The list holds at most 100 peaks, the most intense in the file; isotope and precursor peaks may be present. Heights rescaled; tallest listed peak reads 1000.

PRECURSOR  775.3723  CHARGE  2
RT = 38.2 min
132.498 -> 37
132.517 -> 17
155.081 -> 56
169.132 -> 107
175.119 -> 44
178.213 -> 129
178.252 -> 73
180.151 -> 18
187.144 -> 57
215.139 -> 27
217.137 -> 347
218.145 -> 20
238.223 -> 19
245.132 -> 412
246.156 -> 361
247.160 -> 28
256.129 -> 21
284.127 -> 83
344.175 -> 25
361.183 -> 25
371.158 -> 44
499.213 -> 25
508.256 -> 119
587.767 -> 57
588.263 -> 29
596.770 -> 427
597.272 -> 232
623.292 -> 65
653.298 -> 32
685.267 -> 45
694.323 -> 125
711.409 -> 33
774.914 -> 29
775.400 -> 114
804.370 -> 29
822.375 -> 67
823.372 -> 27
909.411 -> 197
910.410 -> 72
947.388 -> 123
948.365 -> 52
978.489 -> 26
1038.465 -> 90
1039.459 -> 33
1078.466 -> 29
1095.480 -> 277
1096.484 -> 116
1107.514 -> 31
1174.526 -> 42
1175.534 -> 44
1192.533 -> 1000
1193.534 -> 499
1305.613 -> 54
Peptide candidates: {"LMIPGESQADFDAR": 0.99}
PTMs: none; Theoretical neutral mass: 1548.7242 Da; Precursor mass error: +3.7 ppm; Explained intensity: 83%; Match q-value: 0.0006; Protein match: Uncharacterized protein (I4F81_000227, A0ACC3BI61)
Fragment assignments:
* 155.08 = internal PG
* 175.12 = y1
* 217.14 = a2
* 245.13 = b2
* 246.16 = y2
* 247.16 = y2 isotope
* 284.13 = internal PGE
* 361.18 = y3
* 371.16 = internal PGES
* 499.21 = internal PGESQ
* 508.26 = y4
* 587.77 = y11-H2O^2+
* 588.26 = y11-H2O^2+ isotope
* 596.77 = y11^2+
* 597.27 = y11^2+ isotope
* 623.29 = y5
* 653.30 = y12^2+
* 694.32 = y6
* 804.37 = y7-H2O
* 822.38 = y7
* 823.37 = y7 isotope
* 909.41 = y8
* 910.41 = y8 isotope
* 1038.47 = y9
* 1039.46 = y9 isotope
* 1078.47 = y10-NH3
* 1095.48 = y10
* 1096.48 = y10 isotope
* 1174.53 = y11-H2O
* 1175.53 = y11-H2O isotope
* 1192.53 = y11
* 1193.53 = y11 isotope
* 1305.61 = y12

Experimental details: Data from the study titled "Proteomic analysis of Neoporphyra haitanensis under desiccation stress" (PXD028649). Biological source: Pyropia haitanensis. Freeze-dried thalli lysed in SDT buffer, acetone-precipitated, trypsin-digested, desalted; peptides fractionated and analysed by nano-LC (Easy-nLC 1200, PepMap C18) MS/MS on an Orbitrap Fusion Lumos; label-free quantification. Enzyme: trypsin. Acquired on Orbitrap Fusion Lumos with HCD.